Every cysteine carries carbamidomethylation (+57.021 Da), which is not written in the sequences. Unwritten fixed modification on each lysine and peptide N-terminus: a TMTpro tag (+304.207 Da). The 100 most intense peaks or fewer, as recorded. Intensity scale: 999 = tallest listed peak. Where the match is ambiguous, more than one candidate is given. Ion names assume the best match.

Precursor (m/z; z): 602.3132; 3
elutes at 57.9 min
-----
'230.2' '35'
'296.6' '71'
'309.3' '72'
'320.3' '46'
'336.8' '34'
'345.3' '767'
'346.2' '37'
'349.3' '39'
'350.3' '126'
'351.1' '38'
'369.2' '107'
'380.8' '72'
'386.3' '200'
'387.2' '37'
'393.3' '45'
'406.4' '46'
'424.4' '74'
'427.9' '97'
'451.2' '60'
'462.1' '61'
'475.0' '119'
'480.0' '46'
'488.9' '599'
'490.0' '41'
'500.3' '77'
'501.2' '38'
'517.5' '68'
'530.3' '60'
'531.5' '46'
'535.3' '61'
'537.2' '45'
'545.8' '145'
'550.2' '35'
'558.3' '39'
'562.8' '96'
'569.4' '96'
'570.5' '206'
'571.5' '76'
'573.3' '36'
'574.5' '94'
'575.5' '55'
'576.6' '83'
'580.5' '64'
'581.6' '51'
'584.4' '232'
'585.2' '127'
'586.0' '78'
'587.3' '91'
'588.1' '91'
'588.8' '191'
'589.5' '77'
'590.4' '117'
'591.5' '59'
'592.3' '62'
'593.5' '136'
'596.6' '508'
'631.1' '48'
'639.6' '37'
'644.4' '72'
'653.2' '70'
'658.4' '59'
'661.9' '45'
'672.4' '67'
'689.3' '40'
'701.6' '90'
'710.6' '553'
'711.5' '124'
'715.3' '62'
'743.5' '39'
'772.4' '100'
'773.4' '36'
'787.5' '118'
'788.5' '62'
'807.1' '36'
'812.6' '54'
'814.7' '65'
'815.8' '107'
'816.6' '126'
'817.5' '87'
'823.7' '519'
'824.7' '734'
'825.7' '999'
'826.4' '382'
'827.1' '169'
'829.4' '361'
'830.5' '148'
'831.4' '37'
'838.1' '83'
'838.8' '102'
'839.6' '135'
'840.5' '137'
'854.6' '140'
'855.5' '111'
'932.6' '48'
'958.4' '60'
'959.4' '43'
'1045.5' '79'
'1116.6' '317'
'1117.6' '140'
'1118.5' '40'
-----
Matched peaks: y4 (386.3); y5 (500.3); y7 (658.4); y8 (715.3); y9 (772.4); y10 (829.4); y11 (958.4); y12 (1045.5); y13 (1116.6); b3++ (345.3); b6++ (488.9); b8++ (545.8); b12++ (710.6); b14++ (787.5); b15++ (815.8); y4-NH3 (369.2); y6-NH3 (584.4); b4-NH3 (743.5); b12-H2O++ (701.6); b2 or b9++ (574.5); precursor-H2O+++ (596.6); y4 13C (387.2); y9 13C (773.4); y10 13C (830.5); y11 13C (959.4); y13 13C (1117.6)
Interpretation: RLDASEGGGGTNPGGR (secure, 99%)
Modifications: only the fixed ones
Elemental formula: C66[13C]7H122N24[15N]2O27
Precursor error: +1.6 ppm
Explained intensity: 39%
Bonds covered: 11 of 15
Stretches of unproven order: R1-D3, G10-T11, P13-G14

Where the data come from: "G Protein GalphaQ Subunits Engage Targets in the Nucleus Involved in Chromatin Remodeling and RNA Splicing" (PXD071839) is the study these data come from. In terms of species, the sample is from Homo sapiens. Sample details: strain: HEK293A; material: cells; extract: streptavidin pulldown of biotinylated proteins; multiplexed conditions: Galphaq(Q209L)-TurboID, Galphaq(wild type)-TurboID, TurboID-CaaX control. The proteins had been digested by trypsin. Precursors were fragmented using CID; instrument: Orbitrap Fusion. Fragment tolerance: 0.5 m/z.